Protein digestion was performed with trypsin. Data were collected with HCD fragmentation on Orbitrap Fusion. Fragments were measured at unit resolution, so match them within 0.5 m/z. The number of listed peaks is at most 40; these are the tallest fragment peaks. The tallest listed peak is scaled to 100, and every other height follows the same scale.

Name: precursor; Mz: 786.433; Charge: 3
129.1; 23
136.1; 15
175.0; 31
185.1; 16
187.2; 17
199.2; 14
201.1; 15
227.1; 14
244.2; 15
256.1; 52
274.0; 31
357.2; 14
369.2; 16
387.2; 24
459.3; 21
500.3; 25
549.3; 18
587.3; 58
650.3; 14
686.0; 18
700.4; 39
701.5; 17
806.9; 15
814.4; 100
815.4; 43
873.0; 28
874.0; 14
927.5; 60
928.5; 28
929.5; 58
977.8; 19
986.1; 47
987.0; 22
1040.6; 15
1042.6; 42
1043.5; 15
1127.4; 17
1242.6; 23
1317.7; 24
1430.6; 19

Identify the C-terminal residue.
R, arginine.

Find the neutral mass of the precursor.
2356.277 Da = 3 × (m/z − 1.00728).

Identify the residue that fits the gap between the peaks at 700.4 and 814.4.
For a gap of 114.0, the match is asparagine (N), with residue mass 114.0.

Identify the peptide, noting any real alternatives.
SSVLLLDQMKDSLINLQNGIR, 99%

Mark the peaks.
459.3: y4
587.3: y5 +Q
700.4: y6 +L
814.4: y7 +N
927.5: y8 +I
1040.6: y9 +L
1242.6: y11 +DS
686.0: y12++ +K
873.0: y15++ +DQM
929.5: y16++ +L
986.1: y17++ +L
1042.6: y18++ +L
274.0: b3 +SSV
387.2: b4 +L
500.3: b5 +L
1317.7: b12
1430.6: b13 +L
256.1: b3-H2O
369.2: b4-H2O
549.3: b10-H2O++
650.3: b12-H2O++
175.0: b2 or y1
806.9: y14-NH3++ or y14-H2O++
701.5: y6 M+1
928.5: y8 M+1

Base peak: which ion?
At m/z 814.4 the ion is y7, which denotes the last 7 residues (NLQNGIR), charge 1+.